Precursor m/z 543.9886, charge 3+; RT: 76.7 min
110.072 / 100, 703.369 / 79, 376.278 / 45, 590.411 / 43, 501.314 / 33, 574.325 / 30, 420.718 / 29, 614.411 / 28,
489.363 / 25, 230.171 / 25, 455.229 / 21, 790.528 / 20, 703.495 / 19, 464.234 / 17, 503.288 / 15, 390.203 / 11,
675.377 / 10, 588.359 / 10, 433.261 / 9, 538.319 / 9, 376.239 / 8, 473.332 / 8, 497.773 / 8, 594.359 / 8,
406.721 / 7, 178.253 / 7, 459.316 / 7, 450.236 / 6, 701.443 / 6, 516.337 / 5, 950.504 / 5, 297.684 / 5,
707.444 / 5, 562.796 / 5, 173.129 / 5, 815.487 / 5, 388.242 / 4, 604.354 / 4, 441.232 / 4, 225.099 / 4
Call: [+229.1629]-C[+57.0215]LAEHSLTLK[+229.1629], probability 99%
Modified residues: a TMT 6/10/11-plex tag on the N-terminus, carbamidomethylation on C1 and a TMT 6/10/11-plex tag on K10; Elemental formula: C66[13C]8H126N16[15N]2O20S; Monoisotopic mass: 1628.9326 Da; Intensity explained: 71%; Bond coverage: 9 of 9; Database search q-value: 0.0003; Protein match: Probable septum site-determining protein MinC (minC, B8FUT2); Protein's organism: Desulfitobacterium hafniense; Stretches of unproven order: none
Explained peaks:
ion	m/z
immonium H	110.072
internal HS	225.099
cleaved tag	230.171
y1	376.278
b1	390.203
b5^2+	420.718
b6-H2O^2+	455.229
b6^2+	464.234
y2	489.363
b2	503.288
b3	574.325
y3	590.411
a4	675.377
b4	703.369
y4	703.495
y5	790.528

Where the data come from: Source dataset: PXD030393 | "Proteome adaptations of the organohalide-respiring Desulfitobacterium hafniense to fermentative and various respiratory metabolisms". The biological source of the sample is Desulfitobacterium hafniense DCB-2. Sample details: strain: DCB-2; material: cells; extract: OFF-Gel peptide fraction; fraction: 09. The sample was digested using trypsin. How were the spectra acquired? On Orbitrap Fusion Lumos, using HCD.